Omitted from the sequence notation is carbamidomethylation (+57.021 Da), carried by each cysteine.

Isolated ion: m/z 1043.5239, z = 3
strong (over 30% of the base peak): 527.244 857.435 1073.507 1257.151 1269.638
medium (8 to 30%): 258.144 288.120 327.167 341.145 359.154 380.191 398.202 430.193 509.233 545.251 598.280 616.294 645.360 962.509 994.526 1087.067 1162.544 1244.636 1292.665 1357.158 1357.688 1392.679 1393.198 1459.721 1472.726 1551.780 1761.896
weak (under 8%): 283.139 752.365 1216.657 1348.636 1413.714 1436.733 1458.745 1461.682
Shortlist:
  SVASAEAPAGDWPKPLPANPVSEPDLANAEK (confidence 0.90)
Molecular formula: C138H214N36O47
Calculated monoisotopic mass: 3127.5462 Da
Bond coverage: 12 of 30
Neutral mass: 3127.550 Da
Stretches of unproven order: S1-A3, P8-D11, W12-K14, P15-L16, P17-N19, P20-V21, S22-E23, P24-D25, L26-K31
Peaks accounted for:
258.144: b3
283.139: PAN internal
288.120: SAE internal
327.167: b4-H2O
341.145: PAGD internal
359.154: ASAE internal
380.191: PANP internal
398.202: b5-H2O
527.244: b6-H2O
545.251: b6
598.280: b7-H2O
616.294: b7
645.360: y6
857.435: y8
1073.507: y10
1087.067: y20++
1257.151: y24++
1269.638: y12
1292.665: y25++
1357.158: y26++
1392.679: y27++
1551.780: y15
1761.896: y17

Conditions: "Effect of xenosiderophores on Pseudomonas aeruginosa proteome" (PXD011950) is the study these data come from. The specimen is from Pseudomonas aeruginosa PAO1. The sample: strain: PAO1; material: cell lysate; medium: iron-starvation medium. The enzyme used for digestion was trypsin. Data acquired on Q Exactive.